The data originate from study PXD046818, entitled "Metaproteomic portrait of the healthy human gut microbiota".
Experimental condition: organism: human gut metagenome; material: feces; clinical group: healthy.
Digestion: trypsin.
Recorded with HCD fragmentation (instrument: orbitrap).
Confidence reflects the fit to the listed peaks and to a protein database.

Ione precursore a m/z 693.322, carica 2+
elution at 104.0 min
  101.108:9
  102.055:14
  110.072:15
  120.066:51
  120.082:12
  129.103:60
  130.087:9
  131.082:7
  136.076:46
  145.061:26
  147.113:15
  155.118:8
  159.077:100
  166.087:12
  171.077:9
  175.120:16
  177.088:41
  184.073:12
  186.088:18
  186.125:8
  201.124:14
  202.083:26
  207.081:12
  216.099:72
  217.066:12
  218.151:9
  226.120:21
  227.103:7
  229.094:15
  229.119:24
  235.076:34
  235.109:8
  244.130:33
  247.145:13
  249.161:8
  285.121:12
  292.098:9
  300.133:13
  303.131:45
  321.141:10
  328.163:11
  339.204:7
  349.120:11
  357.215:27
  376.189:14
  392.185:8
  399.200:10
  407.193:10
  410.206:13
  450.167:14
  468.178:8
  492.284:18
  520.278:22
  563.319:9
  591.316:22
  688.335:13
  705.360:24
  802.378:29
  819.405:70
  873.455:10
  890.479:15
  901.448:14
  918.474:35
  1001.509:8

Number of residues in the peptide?
A total of 13 residues.

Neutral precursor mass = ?
1384.629 Da, the result of (m/z minus 1.00728) times 2.

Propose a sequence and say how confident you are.
- KDLYANNVM[Oxidation]SGGT [0.99]

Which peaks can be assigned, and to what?
a1 (101.108) | y1-H2O (102.055) | y1 (120.066) | immonium Y (136.076) | SG internal (145.061) | y2-H2O (159.077) | y2 (177.088) | SGG-H2O internal (184.073) | AN internal (186.088) | DL-CO internal (201.124) | SGG internal (202.083) | M[Oxidation]S-CO internal (207.081) | y3-H2O (216.099) | M[Oxidation]S-H2O internal (217.066) | b2-H2O (226.120) | b2-NH3 (227.103) | NN internal (229.094) | DL internal (229.119) | M[Oxidation]S internal (235.076) | YA internal (235.109) | b2 (244.130) | M[Oxidation]SG internal (292.098) | ANN internal (300.133) | y4-H2O (303.131) | y4 (321.141) | NNV internal (328.163) | b3-H2O (339.204) | M[Oxidation]SGG internal (349.120) | b3 (357.215) | DLY internal (392.185) | ANNV internal (399.200) | b7^2 (410.206) | y5-H2O (450.167) | y5 (468.178) | a4 (492.284) | b4 (520.278) | a5 (563.319) | b5 (591.316) | b6-NH3 (688.335) | b6 (705.360) | b7-NH3 (802.378) | b7 (819.405) | a8 (890.479) | b8-NH3 (901.448) | b8 (918.474) | b9-CH4SO (1001.509)

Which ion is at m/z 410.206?
m/z 410.206: b7^2, the first 7 residues (KDLYANN), charge 2+.